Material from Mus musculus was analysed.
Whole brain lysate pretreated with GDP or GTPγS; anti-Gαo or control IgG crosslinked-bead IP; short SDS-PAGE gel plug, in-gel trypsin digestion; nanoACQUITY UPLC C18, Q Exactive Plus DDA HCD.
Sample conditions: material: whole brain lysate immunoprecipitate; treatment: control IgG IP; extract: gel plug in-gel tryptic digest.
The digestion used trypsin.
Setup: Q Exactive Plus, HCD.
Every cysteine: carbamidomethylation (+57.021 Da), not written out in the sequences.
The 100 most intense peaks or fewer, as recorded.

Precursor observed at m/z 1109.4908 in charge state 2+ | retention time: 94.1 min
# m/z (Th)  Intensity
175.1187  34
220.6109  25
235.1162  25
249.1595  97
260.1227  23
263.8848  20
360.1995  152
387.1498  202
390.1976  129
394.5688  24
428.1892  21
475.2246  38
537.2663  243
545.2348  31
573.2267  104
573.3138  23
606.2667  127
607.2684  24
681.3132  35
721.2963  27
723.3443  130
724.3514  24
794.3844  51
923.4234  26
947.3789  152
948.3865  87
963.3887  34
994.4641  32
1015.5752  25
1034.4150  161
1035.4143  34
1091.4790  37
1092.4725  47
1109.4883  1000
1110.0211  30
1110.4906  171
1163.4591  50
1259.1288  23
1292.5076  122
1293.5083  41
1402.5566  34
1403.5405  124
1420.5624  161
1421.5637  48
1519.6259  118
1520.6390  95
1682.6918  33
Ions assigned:
y1 +R: 175.1187
y4 +AGG: 360.1995
y5 +D: 475.2246
y6 +M: 606.2667
y7 +D: 721.2963
y9 +PE: 947.3789
y10 +S: 1034.4150
y11 +E: 1163.4591
y12 +E: 1292.5076
y13 +Q: 1420.5624
y14 +V: 1519.6259
y15 +Y: 1682.6918
y11-H2O^2: 573.2267
y13-H2O: 1402.5566
y13-NH3: 1403.5405
b6-H2O: 681.3132
a2: 249.1595
parent^2: 1109.4883
int. TGT: 260.1227
int. QEE: 387.1498
y6 13C: 607.2684
y9 13C: 948.3865
y10 13C: 1035.4143
y12 13C: 1293.5083
y13 13C: 1421.5637
y14 13C: 1520.6390
First choice: YLTGTYVQEESPEDMDAGGR
Confidence: good, 90%
Mods: none
Calculated monoisotopic mass: 2216.9532 Da
Precursor error: +6.2 ppm
Intensity explained: 73%
Bond coverage: 12 of 19
Source protein: Arf-GAP with GTPase, ANK repeat and PH domain-containing protein 1 (Agap1, E9Q3K3)
Order taken from the database: Y1-T5, P12-E13, A17-G19